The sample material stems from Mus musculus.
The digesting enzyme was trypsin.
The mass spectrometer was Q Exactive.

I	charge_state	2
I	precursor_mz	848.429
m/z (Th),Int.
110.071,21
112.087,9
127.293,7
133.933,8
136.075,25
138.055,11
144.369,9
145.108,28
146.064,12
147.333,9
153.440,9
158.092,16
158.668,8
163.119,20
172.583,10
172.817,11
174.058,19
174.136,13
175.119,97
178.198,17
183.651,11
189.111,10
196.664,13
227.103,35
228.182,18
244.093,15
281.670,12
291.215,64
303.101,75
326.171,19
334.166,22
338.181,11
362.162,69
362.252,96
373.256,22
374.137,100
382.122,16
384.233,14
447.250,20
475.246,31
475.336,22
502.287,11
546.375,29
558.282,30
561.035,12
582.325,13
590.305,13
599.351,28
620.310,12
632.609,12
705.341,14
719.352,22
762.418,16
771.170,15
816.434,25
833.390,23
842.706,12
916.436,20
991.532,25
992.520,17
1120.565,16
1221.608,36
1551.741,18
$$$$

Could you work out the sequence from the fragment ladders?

From precursor m/z 848.429 and charge 2+, the neutral mass comes to 1694.843 Da.

Beginning at water plus a proton (19.018), read the y ions from the C-terminus:
y1 175.119: +156.101 = R
y3 373.256: +198.137 = possibly V + V
y5 599.351: +226.095 = a gap consistent with E + P
y6 762.418: +163.067 = Y
y 1120.565: +358.147 = a gap, left open
y 1221.608: +101.043 = T
Taking the last y ion from MH+ leaves 474.24 = a gap, left open

From the N-terminus, the b series, with one proton (1.007) as its origin:
b2 362.162: +361.155 = a gap consistent with C(+57.02) + G, after taking off the terminal +144.10
b3 475.246: +113.084 = L/I
b5 705.341: +230.095 = a gap consistent with E + T, or M + V
b6 833.390: +128.049 = Q

Joining the ladders at b 705.341 and y 1120.565: 129.05 = E
Joining the ladders at b 833.390 and y 762.418: 101.05 = T

These singly charged ions give only part of the sequence: <361.155>LTEQTY<226.095><198.137>R. Leu and Ile weigh the same, so both are written L.

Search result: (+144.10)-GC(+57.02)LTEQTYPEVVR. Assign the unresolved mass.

The gap of 361.155 is (+144.10)-GC(+57.02), calculated 361.154.
The gap of 226.095 is PE, calculated 226.095.
The gap of 198.137 is VV, calculated 198.137.
Calculated mass 1694.842 Da; observed 1694.843 Da.

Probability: 0.99
Ion assignments: 175.119 (y1), 362.162 (b2), 1221.608 (y10), 475.246 (b3), 558.282 (b4-H2O), 145.108 (whole tag), 599.351 (y5), 136.075 (Y immonium), 833.390 (b6), 373.256 (y3), 334.166 (a2), 916.436 (b7-H2O), 447.250 (a3), 326.171 (PEV internal), 762.418 (y6), 158.092 (y1-NH3), 1120.565 (y9), 705.341 (b5), 174.136 (a1), 582.325 (y5-NH3), 112.087 (R-NH3 immonium)